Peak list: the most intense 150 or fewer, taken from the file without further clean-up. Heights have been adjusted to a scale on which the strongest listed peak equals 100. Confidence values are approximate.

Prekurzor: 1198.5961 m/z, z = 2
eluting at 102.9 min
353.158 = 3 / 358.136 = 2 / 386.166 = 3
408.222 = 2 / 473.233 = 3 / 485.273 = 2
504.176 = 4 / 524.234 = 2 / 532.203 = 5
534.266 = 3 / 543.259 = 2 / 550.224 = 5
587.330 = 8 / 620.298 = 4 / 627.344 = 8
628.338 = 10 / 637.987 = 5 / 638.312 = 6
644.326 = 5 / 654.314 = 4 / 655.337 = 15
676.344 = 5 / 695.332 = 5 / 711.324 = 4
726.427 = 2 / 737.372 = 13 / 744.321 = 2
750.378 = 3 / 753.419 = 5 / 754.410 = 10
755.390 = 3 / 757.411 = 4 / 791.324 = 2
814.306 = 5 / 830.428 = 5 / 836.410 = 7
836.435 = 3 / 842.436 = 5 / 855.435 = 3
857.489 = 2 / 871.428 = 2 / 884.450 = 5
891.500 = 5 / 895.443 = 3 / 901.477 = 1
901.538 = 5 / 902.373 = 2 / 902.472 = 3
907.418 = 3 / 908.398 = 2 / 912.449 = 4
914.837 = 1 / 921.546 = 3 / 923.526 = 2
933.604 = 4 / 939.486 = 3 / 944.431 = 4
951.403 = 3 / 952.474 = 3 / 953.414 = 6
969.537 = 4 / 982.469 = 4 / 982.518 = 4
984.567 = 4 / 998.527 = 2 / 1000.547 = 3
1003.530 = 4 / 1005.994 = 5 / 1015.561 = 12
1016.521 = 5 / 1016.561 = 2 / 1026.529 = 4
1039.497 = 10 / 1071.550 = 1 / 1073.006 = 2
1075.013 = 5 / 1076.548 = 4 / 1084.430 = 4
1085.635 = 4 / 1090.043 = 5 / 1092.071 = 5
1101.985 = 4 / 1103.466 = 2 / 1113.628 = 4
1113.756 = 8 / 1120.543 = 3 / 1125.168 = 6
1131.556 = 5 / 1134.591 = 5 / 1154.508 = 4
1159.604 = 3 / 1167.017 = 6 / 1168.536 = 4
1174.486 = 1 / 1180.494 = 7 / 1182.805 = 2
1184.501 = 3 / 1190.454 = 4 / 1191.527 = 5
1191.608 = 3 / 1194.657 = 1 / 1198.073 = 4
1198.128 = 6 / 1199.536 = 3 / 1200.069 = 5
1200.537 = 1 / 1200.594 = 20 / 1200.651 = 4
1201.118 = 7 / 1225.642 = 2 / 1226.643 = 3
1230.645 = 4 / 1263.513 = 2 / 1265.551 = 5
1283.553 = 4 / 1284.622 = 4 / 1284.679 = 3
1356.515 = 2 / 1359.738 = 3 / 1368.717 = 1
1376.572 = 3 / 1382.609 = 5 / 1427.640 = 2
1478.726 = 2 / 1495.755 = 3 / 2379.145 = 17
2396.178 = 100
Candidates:
  GANIADIVFIVDESGSIGTENFK (prob. 0.98)
Chemical formula: C106H166N26O37
Calculated mass: 2395.1907 Da
Mass error: -5.5 ppm
Cleavages seen: 13 of 22
Neutral mass: 2395.178 Da
Ion assignments: y3 = 408.22 | y5 = 638.31 | y6 = 695.33 | y8 = 895.44 | y9 = 952.47 | y10 = 1039.50 | y11 = 1168.54 | y12 = 1283.55 | y13 = 1382.61 | y14 = 1495.76 | y16(2+) = 871.43 | y21(2+) = 1134.59 | b7 = 655.34 | b8 = 754.41 | b9 = 901.48 | b11 = 1113.63 | y5-18 = 620.30 | y12-18 = 1265.55 | b6-18 = 524.23 | b8-17 = 737.37 | b9-17 = 884.45 | a7 = 627.34 | a11 = 1085.64 | parent = 2396.18

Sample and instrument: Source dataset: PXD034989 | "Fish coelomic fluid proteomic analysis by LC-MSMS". Digest: trypsin. Recorded on timsTOF Pro.